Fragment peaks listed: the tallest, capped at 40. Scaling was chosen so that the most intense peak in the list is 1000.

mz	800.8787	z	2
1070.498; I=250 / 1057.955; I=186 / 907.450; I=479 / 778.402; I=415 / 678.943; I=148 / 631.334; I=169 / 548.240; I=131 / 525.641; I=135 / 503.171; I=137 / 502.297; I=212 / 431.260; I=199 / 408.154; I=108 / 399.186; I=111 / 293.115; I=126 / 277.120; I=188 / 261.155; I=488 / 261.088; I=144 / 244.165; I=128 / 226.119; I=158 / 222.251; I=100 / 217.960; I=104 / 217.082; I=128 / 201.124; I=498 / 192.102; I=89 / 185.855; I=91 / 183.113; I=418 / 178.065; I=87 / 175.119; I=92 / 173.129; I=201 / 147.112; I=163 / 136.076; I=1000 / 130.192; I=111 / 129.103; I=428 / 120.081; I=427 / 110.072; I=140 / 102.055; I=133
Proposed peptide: ISSENYEFEAGINK
Match probability: 99%
Competing matches: -
Theoretical neutral mass: 1599.7417 Da
Error: +0.7 ppm
Intensity explained: 71%
Bond coverage: 8 of 13
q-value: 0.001
Protein match: Ribosomal subunit interface protein (TPE_1978, S5ZPA6)
Location: 76-89
Neutral mass: 1599.743 Da
Termini: one end was not made by the enzyme
Labelled peaks: y1 = 147.11, y2 = 261.16, y4 = 431.26, y5 = 502.30, y6 = 631.33, y7 = 778.40, y8 = 907.45, b2 = 201.12, y1-H2O = 129.10, b2-H2O = 183.11, b4-H2O = 399.19, a2 = 173.13, internal-SE = 217.08, internal-EF = 277.12, internal-YE = 293.12, Imm-E = 102.06, Imm-F = 120.08, Imm-Y = 136.08

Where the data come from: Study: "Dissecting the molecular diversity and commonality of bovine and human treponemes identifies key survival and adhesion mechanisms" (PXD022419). Conditions of this sample: organism: Treponema pedis; material: cell pellet. The proteins underwent trypsin digestion. For these measurements the instrument was Q Exactive.